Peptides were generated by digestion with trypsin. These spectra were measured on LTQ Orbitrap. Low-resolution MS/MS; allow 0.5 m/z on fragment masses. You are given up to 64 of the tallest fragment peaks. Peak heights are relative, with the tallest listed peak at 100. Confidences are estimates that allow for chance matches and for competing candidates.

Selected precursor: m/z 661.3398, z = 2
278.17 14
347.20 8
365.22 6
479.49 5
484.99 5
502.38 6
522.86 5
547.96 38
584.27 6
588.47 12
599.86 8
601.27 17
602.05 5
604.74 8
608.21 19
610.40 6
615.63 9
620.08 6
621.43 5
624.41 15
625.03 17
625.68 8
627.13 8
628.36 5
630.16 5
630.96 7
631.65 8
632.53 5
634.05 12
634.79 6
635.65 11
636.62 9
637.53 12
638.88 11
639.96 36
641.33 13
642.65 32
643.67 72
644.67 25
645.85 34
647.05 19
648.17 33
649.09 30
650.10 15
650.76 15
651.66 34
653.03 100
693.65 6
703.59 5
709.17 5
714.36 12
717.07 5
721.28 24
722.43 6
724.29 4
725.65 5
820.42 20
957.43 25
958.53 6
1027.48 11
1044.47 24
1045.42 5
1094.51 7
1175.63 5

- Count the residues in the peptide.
  12 residues in total.

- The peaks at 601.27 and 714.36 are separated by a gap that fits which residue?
  The distance between the peaks is 113.09, which fits the residue mass of leucine or isoleucine (L/I), 113.08.

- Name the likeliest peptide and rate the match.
  INHHVISAGDMK - high, 99%

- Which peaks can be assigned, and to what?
  547.96: y10++, 957.43: y9, 1044.47: b10, 721.28: y7, 820.42: y8, 608.21: y6, 601.27: b5, 278.17: y2, 588.47: b11++, 714.36: b6, 1027.48: b10-NH3, 604.74: y11++, 347.20: b3-H2O, 1094.51: y10, 365.22: b3, 722.43: y7 isotope, 958.53: y9 isotope, 584.27: b5-NH3, 1045.42: b10 isotope, 1175.63: b11

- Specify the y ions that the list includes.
  y2, y6, y7, y8, y9, y10 and y11.

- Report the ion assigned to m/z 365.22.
  The peak at m/z 365.22 is assigned to b3, which represents the first 3 residues (INH), charge 1+.